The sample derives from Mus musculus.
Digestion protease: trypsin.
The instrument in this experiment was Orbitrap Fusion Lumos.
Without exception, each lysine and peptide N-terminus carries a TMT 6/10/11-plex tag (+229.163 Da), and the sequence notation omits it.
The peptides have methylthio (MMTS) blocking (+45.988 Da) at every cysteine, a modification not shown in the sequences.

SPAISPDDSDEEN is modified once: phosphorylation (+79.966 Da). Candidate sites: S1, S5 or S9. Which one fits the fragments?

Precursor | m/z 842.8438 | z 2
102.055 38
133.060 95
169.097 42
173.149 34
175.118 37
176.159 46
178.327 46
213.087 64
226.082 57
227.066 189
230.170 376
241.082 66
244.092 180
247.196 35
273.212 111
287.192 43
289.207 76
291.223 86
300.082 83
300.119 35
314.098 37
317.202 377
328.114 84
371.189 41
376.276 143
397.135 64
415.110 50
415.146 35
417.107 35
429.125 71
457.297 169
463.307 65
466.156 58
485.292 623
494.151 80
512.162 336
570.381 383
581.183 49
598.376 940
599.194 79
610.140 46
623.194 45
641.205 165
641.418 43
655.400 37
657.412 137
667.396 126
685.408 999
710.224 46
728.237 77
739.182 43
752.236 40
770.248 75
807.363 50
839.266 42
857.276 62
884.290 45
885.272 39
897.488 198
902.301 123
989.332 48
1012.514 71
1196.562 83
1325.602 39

The residue carrying it is S9: SPAISPDDS(ph)DEEN. Judged by b5 at 685.408, b7 at 897.488 and b8 at 1012.514, the fit is to S9 and not to S5. Ion evidence (b3 at 485.292, b4 at 598.376 and b5 at 685.408) fits S9, not S1.

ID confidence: 0.99
What each peak is:
133.06	y1
317.20	b1
485.29	b3
598.38	b4
685.41	b5
897.49	b7
1012.51	b8
244.09	y2-H2O
902.30	y8-H3PO4
989.33	y9-H3PO4
667.40	b5-H2O
1196.56	b10-H3PO4
1325.60	b11-H3PO4
289.21	a1
457.30	a3
570.38	a4
657.41	a5
169.10	internal-PA
213.09	internal-PD
300.12	internal-SPD
328.11	internal-PDD
415.15	internal-SPDD
610.14	internal-PDDS(ph)D
739.18	internal-PDDS(ph)DE
102.06	imm E
230.17	whole tag